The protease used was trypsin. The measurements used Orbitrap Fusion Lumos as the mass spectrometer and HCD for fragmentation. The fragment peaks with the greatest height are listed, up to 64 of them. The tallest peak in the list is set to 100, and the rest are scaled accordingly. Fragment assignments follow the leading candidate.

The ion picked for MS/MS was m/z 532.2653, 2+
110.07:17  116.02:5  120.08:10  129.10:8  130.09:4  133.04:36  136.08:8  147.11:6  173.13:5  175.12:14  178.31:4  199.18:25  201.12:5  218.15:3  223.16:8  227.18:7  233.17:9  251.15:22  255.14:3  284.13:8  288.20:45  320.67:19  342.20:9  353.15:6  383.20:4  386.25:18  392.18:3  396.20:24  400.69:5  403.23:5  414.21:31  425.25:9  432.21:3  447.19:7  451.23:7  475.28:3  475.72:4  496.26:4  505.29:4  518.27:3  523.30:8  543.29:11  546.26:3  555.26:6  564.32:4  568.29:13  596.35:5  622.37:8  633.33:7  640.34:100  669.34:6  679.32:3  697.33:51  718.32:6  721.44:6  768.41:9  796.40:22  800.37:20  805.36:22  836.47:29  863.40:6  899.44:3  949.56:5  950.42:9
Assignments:
y1 +K	147.11
y3 +WY	496.26
y6 +TEH	863.40
y6²⁺	432.21
y7²⁺ +S	475.72
b2 +LS	201.12
y1-H2O	129.10
y1-NH3	130.09
a2	173.13
Imm-H	110.07
Imm-Y	136.08
Peptide: LSTEHWYK
Probability correct: 0.90
PTMs: none | Monoisotopic mass: 1062.5134 Da | Precursor mass error: +2.4 ppm | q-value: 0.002 | Neutral mass: 1062.516 Da